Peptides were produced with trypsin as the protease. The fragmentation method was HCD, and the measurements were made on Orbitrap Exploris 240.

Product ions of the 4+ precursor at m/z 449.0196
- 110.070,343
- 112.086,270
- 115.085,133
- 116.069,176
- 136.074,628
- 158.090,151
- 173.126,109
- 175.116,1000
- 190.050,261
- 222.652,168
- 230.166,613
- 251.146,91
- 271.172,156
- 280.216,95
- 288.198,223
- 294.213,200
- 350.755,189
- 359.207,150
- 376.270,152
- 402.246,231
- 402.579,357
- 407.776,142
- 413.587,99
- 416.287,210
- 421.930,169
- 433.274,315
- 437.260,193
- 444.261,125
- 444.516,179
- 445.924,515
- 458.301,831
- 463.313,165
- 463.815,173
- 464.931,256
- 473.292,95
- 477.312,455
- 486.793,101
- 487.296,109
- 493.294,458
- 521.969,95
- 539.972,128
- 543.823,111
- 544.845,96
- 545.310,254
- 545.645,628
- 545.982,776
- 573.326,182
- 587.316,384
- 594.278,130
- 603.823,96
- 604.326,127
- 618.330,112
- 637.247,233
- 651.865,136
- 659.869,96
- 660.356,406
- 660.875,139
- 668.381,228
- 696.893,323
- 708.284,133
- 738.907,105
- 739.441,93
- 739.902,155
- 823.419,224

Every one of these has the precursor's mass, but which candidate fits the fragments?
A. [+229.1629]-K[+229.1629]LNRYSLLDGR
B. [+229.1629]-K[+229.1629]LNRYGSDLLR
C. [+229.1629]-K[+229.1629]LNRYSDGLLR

Result: C, [+229.1629]-K[+229.1629]LNRYSDGLLR.

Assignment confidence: 0.99
Explained peaks: 112.086 is Imm-R-NH3; 136.074 is Imm-Y; 158.090 is y(1)-NH3; 175.116 is y(1); 230.166 is cleaved tag; 271.172 is y(2)-NH3; 288.198 is y(2); 294.213 is b(1)++; 350.755 is b(2)++; 407.776 is b(3)++; 444.516 is precursor-H2O++++; 445.924 is b(7)+++; 458.301 is y(4); 464.931 is b(8)+++; 477.312 is b(4)-NH3++; 573.326 is y(5); 603.823 is y(10)++; 604.326 is y(10)++ M+1; 659.869 is b(7)-NH3++; 660.356 is y(6); 668.381 is b(7)++; 696.893 is b(8)++; 823.419 is y(7)